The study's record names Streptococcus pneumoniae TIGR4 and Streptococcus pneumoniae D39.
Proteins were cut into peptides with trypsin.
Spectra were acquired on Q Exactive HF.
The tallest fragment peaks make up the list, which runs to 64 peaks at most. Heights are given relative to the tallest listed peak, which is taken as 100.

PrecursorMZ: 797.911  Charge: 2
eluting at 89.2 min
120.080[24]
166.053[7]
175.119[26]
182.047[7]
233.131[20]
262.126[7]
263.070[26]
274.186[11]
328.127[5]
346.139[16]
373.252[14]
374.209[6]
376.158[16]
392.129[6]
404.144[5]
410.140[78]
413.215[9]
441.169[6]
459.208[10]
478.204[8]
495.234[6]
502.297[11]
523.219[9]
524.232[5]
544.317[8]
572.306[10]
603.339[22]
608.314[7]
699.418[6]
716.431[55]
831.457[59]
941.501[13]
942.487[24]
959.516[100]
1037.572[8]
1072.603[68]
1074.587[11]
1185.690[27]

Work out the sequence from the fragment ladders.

For precursor m/z 797.911 and charge 2+: neutral mass 1593.807 Da.

y ladder as read from the C-terminus, with water plus a proton (19.018) as the base:
y1 175.119: +156.101 = R
y2 274.186: +99.067 = V
y3 373.252: +99.066 = V
y4 502.297: +129.045 = E
y5 603.339: +101.042 = T
y6 716.431: +113.092 = L/I
y7 831.457: +115.026 = D
y8 959.516: +128.059 = Q
y9 1072.603: +113.087 = L/I
y10 1185.690: +113.087 = L/I
The last y ion falls 409.12 short of MH+, which corresponds to a gap that this step does not resolve

Start at 1.007 (a proton) and follow the b series from the N-terminus:
b 410.140: +409.133 = a gap that this step does not resolve
b 523.219: +113.079 = L/I

So far the sequence reads [gap 409.133]LLQDLTEVVR, with masses in place of the unread parts. L is written for L/I.

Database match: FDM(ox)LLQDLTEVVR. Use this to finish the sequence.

FDM(ox) weighs 409.131, for the gap of 409.133.
The whole peptide comes to 1593.807 Da, against 1593.807 measured.

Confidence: 99%
Peak assignments: y1 = 175.119, y2 = 274.186, y3 = 373.252, y4 = 502.297, y5 = 603.339, y6 = 716.431, y7 = 831.457, y8 = 959.516, y9 = 1072.603, y10 = 1185.690, b3 = 410.140, b4 = 523.219, y8-H2O = 941.501, y8-NH3 = 942.487, b3-CH4SO = 346.139, b3-H2O = 392.129, b5-CH4SO = 572.306, internal DM(ox) = 263.070, internal M(ox)LL = 374.209, internal DLTE = 459.208, F immonium = 120.080